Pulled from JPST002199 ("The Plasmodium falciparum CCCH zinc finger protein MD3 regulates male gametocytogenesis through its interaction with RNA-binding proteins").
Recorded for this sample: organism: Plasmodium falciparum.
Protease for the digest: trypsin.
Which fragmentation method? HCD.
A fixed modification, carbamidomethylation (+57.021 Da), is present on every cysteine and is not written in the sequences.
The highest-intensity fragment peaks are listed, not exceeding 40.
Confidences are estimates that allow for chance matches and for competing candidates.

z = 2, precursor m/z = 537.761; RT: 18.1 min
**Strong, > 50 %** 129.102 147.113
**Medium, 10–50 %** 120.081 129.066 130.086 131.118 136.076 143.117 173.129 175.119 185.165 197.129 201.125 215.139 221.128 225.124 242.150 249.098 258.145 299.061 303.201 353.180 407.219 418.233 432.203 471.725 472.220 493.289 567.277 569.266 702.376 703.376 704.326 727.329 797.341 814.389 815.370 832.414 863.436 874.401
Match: VTFSAHPCR (very strong)
Modifications: only the fixed ones
Molecular formula: C46H71N15O13S
Theoretical neutral mass: 1073.5076 Da
Intensity explained: 19%
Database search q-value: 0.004
Identified fragments:
120.081 immonium F
173.129 a2
175.119 y1
201.125 b2
432.203 y3
569.266 y4
727.329 y6
874.401 y7